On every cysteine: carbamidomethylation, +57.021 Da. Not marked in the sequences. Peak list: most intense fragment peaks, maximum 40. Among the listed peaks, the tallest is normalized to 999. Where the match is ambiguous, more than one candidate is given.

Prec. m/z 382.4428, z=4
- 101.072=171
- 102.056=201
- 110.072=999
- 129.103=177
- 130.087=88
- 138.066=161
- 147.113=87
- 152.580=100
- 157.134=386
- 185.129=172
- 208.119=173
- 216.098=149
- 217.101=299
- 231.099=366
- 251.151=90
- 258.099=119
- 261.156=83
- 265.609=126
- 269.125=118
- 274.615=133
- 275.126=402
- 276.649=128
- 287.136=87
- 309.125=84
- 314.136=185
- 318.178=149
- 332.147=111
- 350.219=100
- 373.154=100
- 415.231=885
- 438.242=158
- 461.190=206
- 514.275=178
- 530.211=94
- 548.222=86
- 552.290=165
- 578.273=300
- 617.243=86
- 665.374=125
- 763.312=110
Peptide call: HHGESSQVLHPGNK - 99%
Modifications: none | Formula: C64H99N23O21 | Monoisotopic mass: 1525.7386 Da | Share of listed intensity explained: 79% | Protein match: Alpha-1B-glycoprotein (A1BG, P04217) | Location: 214-227
Labelled peaks: 110.072 -> imm H, 415.231 -> y4, 275.126 -> b2, 231.099 -> b4^2, 461.190 -> b4, 102.056 -> imm E, 314.136 -> b3-H2O, 129.103 -> y1-H2O, 208.119 -> y4^2, 101.072 -> imm Q, 552.290 -> y5, 138.066 -> b2^2, 438.242 -> y8-NH3^2, 318.178 -> y3, 216.098 -> internal SQ, 274.615 -> b5^2, 276.649 -> y5^2, 265.609 -> b5-H2O^2, 665.374 -> y6, 269.125 -> internal PGN, 332.147 -> b3, 763.312 -> b7, 350.219 -> internal VLH, 373.154 -> b7-H2O^2, 530.211 -> b5-H2O, 251.151 -> internal LH, 130.087 -> y1-NH3, 147.113 -> y1, 617.243 -> b6-H2O, 548.222 -> b5, 309.125 -> b6-H2O^2, 261.156 -> y2

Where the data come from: The sample material stems from Homo sapiens. Sample details: material: blood plasma. Fragmented by HCD.